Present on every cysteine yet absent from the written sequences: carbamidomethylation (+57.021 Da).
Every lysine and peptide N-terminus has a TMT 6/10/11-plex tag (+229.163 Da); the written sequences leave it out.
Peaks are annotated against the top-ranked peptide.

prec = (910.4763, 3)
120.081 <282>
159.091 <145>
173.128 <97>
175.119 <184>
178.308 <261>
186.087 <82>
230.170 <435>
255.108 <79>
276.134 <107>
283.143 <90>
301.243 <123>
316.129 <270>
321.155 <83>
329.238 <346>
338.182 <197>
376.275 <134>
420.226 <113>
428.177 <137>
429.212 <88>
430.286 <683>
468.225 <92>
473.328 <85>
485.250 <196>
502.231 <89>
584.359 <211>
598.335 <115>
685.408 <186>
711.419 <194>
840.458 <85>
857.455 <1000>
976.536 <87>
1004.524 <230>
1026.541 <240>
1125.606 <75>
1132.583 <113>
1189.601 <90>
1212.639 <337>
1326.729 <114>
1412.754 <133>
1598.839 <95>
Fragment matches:
120.081  imm F
159.091  imm W
175.119  y1
186.087  int(QG)
230.170  intact tag
276.134  int(FQ)
301.243  a1
316.129  int(WE)
321.155  y2-NH3
329.238  b1
338.182  y2
428.177  int(PGTGD)
429.212  int(WEL)
430.286  b2
468.225  y3-NH3
485.250  y3
502.231  int(SVWE)
584.359  b4
598.335  y4
685.408  b5
711.419  y5
840.458  y6
857.455  b7
1004.524  b8
1026.541  y7
1125.606  y8
1132.583  b9
1189.601  b10
1212.639  y9
1412.754  y11
Leading candidate: VTPGTGDFQGQSISVWELLFYR - firm
Formula: C124[13C]4H190N29[15N]O36; Theoretical neutral mass: 2728.4064 Da; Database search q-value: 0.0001; Measured neutral mass: 2728.407 Da; Residues whose order the peaks leave open: P3-G4, G6-D7, S12-I13

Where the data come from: Organism(s): Mus musculus. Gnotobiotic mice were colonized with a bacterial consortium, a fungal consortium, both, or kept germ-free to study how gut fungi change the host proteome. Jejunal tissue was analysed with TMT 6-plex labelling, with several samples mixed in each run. Experimental condition: material: jejunal tissue. The peptides result from digestion with trypsin. Data were collected with HCD fragmentation on Orbitrap Fusion Lumos.